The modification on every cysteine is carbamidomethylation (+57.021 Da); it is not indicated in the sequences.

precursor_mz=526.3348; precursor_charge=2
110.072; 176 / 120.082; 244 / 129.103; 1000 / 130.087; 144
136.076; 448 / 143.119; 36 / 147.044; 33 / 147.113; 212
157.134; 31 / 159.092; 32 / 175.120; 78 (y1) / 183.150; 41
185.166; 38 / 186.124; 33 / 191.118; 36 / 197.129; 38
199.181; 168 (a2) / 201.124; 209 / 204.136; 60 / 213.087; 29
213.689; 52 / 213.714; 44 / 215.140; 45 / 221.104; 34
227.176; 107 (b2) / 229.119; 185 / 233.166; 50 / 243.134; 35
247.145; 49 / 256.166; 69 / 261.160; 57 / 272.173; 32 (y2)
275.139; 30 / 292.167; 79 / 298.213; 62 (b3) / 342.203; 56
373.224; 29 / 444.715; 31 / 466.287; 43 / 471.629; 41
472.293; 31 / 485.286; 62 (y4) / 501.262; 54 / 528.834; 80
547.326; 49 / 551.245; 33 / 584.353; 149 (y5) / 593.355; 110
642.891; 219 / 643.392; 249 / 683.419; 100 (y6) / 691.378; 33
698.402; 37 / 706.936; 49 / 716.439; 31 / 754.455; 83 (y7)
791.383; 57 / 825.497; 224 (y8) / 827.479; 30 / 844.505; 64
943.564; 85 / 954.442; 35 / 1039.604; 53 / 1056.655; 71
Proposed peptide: LLAAVVVNPR (confidence 0.99)
PTMs: none
Monoisotopic mass: 1050.6550 Da
Precursor error: +0.1 ppm
Matched intensity: 17%
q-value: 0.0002
Observed mass: 1050.655 Da
Order not fixed by the main ion series: V7-N8

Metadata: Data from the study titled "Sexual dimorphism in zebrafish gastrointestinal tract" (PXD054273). Organism: Danio rerio. Cleaved with trypsin. Which instrument and fragmentation? Q Exactive HF and HCD.